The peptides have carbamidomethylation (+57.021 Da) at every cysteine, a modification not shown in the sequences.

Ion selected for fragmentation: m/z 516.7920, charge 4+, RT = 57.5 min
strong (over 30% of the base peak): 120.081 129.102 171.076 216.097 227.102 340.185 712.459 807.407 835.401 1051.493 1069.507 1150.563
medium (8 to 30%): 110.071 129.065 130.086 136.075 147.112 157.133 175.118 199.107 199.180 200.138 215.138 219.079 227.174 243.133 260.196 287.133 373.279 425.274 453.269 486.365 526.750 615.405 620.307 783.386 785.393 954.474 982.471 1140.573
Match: TNAKPEGHFSVAIPEIILK (confidence 99%)
Formula: C95H154N24O27; Monoisotopic mass: 2063.1415 Da; Error: -1.3 ppm; Intensity explained: 86%; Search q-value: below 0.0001; From protein: Glycoside hydrolase family 3 N-terminal domain-containing protein (HMPREF9195_02021, A0AA87NL36); Precursor neutral mass: 2063.139 Da; Order not fixed by the main ion series: T1-N2, K4-H8, V11-A12
What each peak is: 147.11 y1+; 260.20 y2+; 373.28 y3+; 486.37 y4+; 615.41 y5+; 712.46 y6+; 216.10 b2+; 287.13 b3+; 835.40 b8+; 982.47 b9+; 1069.51 b10+; 620.31 b12++; 129.10 y1-H2O+; 130.09 y1-NH3+; 1051.49 b10-H2O+; 1150.56 b11-H2O+; 807.41 a8+; 954.47 a9+; 199.11 internal PE-CO; 199.18 internal II-CO; 200.14 internal AK; 215.14 internal EI-CO; 227.10 internal PE; 227.17 internal II; 243.13 internal EI; 340.19 internal IPE; 453.27 internal IPEI; 110.07 immonium H; 120.08 immonium F

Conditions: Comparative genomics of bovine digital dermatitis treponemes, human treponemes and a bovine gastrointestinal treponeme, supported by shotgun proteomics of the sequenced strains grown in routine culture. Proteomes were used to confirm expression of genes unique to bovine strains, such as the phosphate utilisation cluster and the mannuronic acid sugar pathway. Proteins were subjected to digestion with trypsin. MS instrument: Q Exactive.